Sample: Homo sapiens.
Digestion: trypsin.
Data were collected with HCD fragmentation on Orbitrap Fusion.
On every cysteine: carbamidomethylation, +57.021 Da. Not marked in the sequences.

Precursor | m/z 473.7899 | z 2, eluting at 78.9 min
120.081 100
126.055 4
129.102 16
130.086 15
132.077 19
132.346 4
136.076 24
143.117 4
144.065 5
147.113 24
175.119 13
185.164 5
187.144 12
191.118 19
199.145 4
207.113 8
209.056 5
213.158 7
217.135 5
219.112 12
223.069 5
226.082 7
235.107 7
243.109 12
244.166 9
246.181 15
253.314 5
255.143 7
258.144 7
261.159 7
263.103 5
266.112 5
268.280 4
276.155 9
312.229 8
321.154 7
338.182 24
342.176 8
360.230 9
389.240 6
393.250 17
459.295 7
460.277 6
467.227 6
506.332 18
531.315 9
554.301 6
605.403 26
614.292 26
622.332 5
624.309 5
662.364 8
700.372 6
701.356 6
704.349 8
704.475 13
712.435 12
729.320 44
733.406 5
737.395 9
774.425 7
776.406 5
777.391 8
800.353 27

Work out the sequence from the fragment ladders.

Given a precursor m/z of 473.7899 and a charge of 2+, the neutral mass equals 945.565 Da.

y ions, from the C-terminus, starting at water plus a proton (19.018):
y1 147.113: +128.095 = K
y2 246.181: +99.068 = V
y3 393.250: +147.069 = F
y4 506.332: +113.082 = L/I
y5 605.403: +99.071 = V
y6 704.475: +99.072 = V
Whole peptide (MH+) minus the last y ion: 242.10 = a gap consistent with N + Q

b series read N-terminus first; origin at a proton (1.007):
b2 243.109: +242.102 = a gap consistent with N + Q
b3 342.176: +99.067 = V

Combined: [242.102 Da]VVLFVK. These steps give only the mass of each gap. Mass does not tell L from I, so L stands for either.

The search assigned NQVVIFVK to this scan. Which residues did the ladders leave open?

NQ accounts for the 242.102 gap (calc. 242.102).
The peptide's calculated mass is 945.565 Da.

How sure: 99%
Assignments: 120.081: immonium F | 129.102: y1-H2O | 130.086: y1-NH3 | 147.113: y1 | 226.082: b2-NH3 | 243.109: b2 | 246.181: y2 | 312.229: int. VVI | 342.176: b3 | 360.230: int. VIF | 393.250: y3 | 459.295: int. VVIF | 506.332: y4 | 605.403: y5 | 704.475: y6